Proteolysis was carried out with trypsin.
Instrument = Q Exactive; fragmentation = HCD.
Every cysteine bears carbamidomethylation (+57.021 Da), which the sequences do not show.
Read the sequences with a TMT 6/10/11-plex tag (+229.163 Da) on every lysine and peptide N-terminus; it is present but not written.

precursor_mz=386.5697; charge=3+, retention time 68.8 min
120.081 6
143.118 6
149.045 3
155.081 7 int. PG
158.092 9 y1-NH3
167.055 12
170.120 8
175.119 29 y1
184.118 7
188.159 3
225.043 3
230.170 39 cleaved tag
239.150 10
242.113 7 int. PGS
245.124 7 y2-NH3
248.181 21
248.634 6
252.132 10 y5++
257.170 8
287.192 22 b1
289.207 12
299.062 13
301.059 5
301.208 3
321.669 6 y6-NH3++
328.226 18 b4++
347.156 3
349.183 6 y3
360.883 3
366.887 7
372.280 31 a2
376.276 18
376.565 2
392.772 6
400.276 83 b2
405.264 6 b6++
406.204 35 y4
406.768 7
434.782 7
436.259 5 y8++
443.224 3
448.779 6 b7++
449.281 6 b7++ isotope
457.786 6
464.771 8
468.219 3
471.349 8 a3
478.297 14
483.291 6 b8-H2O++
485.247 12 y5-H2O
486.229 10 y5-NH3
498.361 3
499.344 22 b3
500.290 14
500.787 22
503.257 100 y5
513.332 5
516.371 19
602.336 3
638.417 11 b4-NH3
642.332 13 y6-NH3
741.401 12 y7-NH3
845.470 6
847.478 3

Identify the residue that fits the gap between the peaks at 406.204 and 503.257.
A residue mass of 97.053, that of proline (P), matches the observed gap of 97.053.

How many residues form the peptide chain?
Number of residues: 9.

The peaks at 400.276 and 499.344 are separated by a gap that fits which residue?
The match is valine (V): gap 99.068, residue mass 99.068.

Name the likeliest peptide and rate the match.
  GLVRPGSSR, 99%